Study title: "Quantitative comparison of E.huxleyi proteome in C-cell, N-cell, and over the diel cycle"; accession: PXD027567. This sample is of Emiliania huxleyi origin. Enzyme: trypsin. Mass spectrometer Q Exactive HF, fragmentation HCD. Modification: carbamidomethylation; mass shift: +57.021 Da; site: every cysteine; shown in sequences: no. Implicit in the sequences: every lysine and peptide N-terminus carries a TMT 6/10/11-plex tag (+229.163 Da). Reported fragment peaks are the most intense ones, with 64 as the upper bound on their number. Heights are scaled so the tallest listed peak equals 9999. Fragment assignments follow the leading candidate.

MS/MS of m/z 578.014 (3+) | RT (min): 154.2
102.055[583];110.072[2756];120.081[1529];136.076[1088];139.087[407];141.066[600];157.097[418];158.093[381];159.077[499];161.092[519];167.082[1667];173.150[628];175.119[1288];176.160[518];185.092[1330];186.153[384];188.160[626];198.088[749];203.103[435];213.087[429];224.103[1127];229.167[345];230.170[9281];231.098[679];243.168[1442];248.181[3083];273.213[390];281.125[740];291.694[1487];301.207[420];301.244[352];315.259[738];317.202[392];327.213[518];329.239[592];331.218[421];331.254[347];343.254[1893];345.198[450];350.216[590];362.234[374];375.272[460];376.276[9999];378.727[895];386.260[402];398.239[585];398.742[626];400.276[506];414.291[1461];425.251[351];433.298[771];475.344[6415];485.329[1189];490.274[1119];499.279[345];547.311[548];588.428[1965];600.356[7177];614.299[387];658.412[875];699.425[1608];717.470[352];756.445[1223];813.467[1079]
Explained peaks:
102.055: immonium E
141.066: int GT-H2O
157.097: int VG
159.077: int GT
185.092: int TT-H2O
203.103: int TT
213.087: int TE-H2O
230.170: whole tag
231.098: int TE
315.259: a1
343.254: b1
376.276: y1
414.291: b2
475.344: y2
485.329: b3
588.428: y3
600.356: b4
699.425: b5
717.470: y4
756.445: b6
813.467: b7
Plausible peptides:
- LAADVGGTTELVK (near certain)
Modified residues: only the fixed ones; Theoretical neutral mass: 1731.0184 Da; Explained intensity: 60%; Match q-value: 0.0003; Measured neutral mass: 1731.020 Da; Order taken from the database: none